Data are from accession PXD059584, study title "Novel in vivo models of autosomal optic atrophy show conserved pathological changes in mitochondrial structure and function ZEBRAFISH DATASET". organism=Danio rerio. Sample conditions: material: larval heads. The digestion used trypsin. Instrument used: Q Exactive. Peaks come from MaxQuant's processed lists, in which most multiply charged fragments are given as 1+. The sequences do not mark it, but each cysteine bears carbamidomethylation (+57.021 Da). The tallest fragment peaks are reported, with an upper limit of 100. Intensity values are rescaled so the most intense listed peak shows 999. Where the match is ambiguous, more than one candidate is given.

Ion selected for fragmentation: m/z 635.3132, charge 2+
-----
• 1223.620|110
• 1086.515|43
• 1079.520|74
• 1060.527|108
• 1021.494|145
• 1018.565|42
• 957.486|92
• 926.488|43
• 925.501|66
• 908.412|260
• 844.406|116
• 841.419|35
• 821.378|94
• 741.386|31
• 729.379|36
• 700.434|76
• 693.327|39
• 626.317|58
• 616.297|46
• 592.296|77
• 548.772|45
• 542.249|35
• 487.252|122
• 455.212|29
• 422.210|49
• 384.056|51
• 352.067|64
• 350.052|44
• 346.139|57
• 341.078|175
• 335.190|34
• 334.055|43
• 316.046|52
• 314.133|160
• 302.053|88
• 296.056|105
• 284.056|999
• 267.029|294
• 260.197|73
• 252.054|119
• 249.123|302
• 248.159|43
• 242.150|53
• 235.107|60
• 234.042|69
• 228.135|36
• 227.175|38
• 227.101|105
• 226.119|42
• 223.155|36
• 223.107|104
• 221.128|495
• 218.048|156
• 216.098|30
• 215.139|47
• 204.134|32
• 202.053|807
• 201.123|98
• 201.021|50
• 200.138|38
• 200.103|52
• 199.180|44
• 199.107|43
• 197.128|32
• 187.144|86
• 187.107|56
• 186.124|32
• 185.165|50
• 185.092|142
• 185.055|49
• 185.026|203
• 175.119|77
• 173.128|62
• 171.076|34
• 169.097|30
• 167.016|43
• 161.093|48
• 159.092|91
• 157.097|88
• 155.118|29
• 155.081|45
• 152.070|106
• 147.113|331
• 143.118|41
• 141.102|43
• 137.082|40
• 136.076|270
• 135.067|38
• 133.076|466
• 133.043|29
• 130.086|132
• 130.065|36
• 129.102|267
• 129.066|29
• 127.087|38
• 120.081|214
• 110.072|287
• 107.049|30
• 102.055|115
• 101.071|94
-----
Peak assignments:
- 147.11: y(1) +K
- 260.20: y(2) +I
- 693.33: y(6)
- 821.38: y(8) +GA
- 908.41: y(9) +S
- 1021.49: y(10) +I
- 249.12: b(2) +TF
- 129.10: y(1)-H2O
- 130.09: y(1)-NH3
- 221.13: a(2)
- 120.08: immonium F
- 133.04: immonium C(cam)
First choice: TFISGACDASIK
Conf.: very strong, 99%
Mods: only the fixed ones | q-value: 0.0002 | From protein: Guanine nucleotide-binding protein G(I)/G(S)/G(T) subunit beta-2 isoform X1 (gnb2, A0A8M2BCL1) | Position in protein: 198-209 | Measured neutral mass: 1268.612 Da | Residues whose order the peaks leave open: T1-F2, G5-A6, C7-S10